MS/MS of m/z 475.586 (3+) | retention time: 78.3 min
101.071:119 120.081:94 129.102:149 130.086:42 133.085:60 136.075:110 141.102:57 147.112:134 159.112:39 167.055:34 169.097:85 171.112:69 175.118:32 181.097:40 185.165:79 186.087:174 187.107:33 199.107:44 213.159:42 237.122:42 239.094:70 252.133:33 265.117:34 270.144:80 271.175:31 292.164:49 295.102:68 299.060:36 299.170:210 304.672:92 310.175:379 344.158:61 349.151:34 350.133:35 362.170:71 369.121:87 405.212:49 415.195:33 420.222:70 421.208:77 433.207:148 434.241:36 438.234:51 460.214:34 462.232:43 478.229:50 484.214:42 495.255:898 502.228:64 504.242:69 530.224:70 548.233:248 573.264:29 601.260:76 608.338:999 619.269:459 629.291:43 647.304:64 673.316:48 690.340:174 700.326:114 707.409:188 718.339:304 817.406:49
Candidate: APTYADVVLGQYK 99%
Mods: none
Molecular formula: C66H101N15O20
Share of listed intensity explained: 87%
Backbone bonds with an ion: 11 of 12
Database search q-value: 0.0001
Measured neutral mass: 1423.736 Da
Order not shown by the fragments: A1-P2
Fragment annotation: 608.338 = y5 | 495.255 = y4 | 619.269 = b6 | 310.175 = y2 | 718.339 = b7 | 548.233 = int. PTYAD | 299.170 = int. LGQ | 707.409 = y6 | 690.340 = a7 | 186.087 = int. GQ | 129.102 = y1-H2O | 433.207 = b4 | 147.112 = y1 | 101.071 = Imm-Q | 700.326 = b7-H2O | 136.075 = Imm-Y | 304.672 = y5²⁺ | 169.097 = b2 | 270.144 = b3 | 185.165 = int. VL-CO | 421.208 = y3-NH3 | 601.260 = b6-H2O | 362.170 = int. PTY | 420.222 = y3-H2O | 171.112 = int. LG | 504.242 = b5 | 647.304 = int. PTYADV | 344.158 = int. PTY-H2O | 141.102 = a2 | 438.234 = y3 | 478.229 = y4-NH3 | 405.212 = a4 | 292.164 = y2-H2O | 817.406 = b8 | 199.107 = int. PT | 462.232 = int. LGQY | 130.086 = y1-NH3 | 237.122 = int. TY-CO | 213.159 = int. VL | 181.097 = int. PT-H2O | 350.133 = int. YAD | 265.117 = int. TY | 349.151 = int. GQY | 415.195 = b4-H2O | 252.133 = b3-H2O

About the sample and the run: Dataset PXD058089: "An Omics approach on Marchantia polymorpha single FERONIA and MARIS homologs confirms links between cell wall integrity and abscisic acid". The material is from Marchantia polymorpha. Sample details: run type: fraction series; material: thallus with rhizoids; pooled conditions: Tak-1, Tak-2, Mpfer-1, Mpmri-1; extract: strong cation exchange fractionation; fraction: SCX fraction 6. The peptides come from proteins digested with trypsin. Spectra were acquired by HCD fragmentation; the instrument was Q Exactive Plus.